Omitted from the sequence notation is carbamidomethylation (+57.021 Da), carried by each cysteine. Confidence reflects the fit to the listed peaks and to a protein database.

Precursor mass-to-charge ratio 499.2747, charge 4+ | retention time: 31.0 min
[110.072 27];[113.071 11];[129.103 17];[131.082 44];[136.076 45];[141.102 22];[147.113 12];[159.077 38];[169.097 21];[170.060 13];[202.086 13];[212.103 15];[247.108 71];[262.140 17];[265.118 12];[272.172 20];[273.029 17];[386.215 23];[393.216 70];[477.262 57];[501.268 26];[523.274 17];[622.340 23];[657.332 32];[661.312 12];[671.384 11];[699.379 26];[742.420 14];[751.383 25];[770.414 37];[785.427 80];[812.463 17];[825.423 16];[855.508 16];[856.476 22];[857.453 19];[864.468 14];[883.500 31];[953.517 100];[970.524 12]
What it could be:
#1 ASASTRPGSLLPAPERQGAK | fairly confident, 90%
Modified residues: none; Formula: C84H144N28O28; Monoisotopic mass: 1993.0705 Da; Precursor mass error: -0.4 ppm; Explained intensity: 39%; Bonds covered: 4 of 19; Species: Homo sapiens; Order not fixed by the main ion series: A1-S2, A3-L11, P12-A13, P14-A19
Fragment assignments:
y1+: 147.113
y7+: 785.427
y7++: 393.216
y9+: 953.517
y9++: 477.262
b2+: 159.077
y1-H2O+: 129.103
b3-H2O+: 212.103
a2+: 131.082

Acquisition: The sample originates from Homo sapiens. Digestion was done with trypsin. Fragmentation method: HCD.